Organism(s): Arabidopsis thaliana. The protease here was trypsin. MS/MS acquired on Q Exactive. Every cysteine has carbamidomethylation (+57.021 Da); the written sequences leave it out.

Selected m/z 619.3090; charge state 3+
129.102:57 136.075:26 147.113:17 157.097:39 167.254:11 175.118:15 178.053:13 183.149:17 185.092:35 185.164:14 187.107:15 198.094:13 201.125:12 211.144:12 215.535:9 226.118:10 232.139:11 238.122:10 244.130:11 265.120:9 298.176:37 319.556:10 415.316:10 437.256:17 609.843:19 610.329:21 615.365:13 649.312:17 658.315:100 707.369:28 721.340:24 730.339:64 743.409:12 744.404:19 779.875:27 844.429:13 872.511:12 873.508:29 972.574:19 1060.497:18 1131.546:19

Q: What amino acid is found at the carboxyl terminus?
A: Arginine (R)

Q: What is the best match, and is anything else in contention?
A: SPLVGSPSASEHSTSVGTR, probability 99%

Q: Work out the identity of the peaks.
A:
a2 157.097
y1 175.118
int. PL-CO 183.149
b2 185.092
int. SV 187.107
int. PL 211.144
int. VGS-H2O 226.118
int. VGS 244.130
b3 298.176
y13-H2O^2 649.312
y13^2 658.315
y7 707.369
y15-H2O^2 721.340
y15^2 730.339
y16^2 779.875
y8 844.429
y10 1060.497
y11 1131.546